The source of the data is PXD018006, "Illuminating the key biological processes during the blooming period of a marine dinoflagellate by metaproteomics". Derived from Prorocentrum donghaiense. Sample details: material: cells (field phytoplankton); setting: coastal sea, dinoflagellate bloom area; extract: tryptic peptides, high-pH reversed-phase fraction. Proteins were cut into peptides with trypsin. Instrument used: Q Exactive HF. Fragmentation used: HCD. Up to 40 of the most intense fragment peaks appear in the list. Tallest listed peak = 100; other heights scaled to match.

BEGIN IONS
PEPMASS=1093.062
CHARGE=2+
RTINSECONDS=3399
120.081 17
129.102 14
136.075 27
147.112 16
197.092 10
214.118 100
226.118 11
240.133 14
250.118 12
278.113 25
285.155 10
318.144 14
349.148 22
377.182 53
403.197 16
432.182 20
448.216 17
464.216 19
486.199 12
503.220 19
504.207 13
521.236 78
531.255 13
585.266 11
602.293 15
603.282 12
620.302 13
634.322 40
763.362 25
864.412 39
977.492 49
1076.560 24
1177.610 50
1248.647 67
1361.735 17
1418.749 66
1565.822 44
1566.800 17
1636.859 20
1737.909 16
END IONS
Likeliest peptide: VNYATAFGLATVLTEIGGMEK
Assignment confidence: 0.99
Modifications: none | Formula: C98H157N23O31S | Intensity explained: 87% | Backbone bonds with an ion: 17 of 20 | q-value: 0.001 | Source protein: Tetratricopeptide repeat protein (PCOR1329_LOCUS55260, A0ABN9V7T8) | Position in protein: 121-141 | Observed mass: 2184.109 Da | Residues whose order the peaks leave open: V1-N2, G18-E20
Fragment matches: 214.12: b2 | 521.24: y5 | 1248.65: y12 | 1418.75: y14 | 377.18: b3 | 1177.61: y11 | 977.49: y9 | 1565.82: y15 | 634.32: y6 | 864.41: y8 | 136.08: imm(Y) | 278.11: internal-NY | 763.36: y7 | 1076.56: y10 | 349.15: internal-NYA | 1636.86: y16 | 464.22: y4 | 120.08: imm(F) | 448.22: b4 | 1361.74: y13 | 1737.91: y17 | 147.11: y1 | 602.29: b6-H2O | 129.10: y1-H2O | 531.26: b5-H2O | 504.21: y5-NH3 | 620.30: b6 | 250.12: internal-NY-CO | 603.28: b6-NH3 | 197.09: b2-NH3